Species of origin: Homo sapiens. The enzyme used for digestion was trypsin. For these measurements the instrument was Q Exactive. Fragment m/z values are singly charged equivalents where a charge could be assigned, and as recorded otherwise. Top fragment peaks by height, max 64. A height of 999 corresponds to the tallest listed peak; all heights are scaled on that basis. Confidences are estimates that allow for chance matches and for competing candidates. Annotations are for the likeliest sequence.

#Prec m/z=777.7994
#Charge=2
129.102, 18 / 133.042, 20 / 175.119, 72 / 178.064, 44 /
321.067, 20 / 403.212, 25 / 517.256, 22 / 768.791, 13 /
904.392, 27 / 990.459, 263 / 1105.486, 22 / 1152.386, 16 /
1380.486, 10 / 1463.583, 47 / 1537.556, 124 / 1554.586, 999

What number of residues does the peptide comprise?
Its length is 12 residues.

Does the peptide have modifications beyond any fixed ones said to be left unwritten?
Yes, the peptide carries carbamidomethylation on C1 and carbamidomethylation on C2.

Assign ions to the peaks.
y(1) (175.119) | y(3) (403.212) | y(4) (517.256) | y(8) (990.459) | y(9) (1105.486) | b(2) (321.067) | b(9) (1152.386) | b(11) (1380.486) | a(1) (133.042) | p-H2O++ (768.791) | p (1554.586)

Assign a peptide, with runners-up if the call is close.
C(+57.02)C(+57.02)EDGMRENPMR (secure, 99%)

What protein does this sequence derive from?
Complement C3 (C3, P01024), residues 693 to 704.

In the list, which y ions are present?
y1, y3, y4, y8 and y9.

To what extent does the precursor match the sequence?
Computed m/z 777.7994, giving -0.1 ppm error.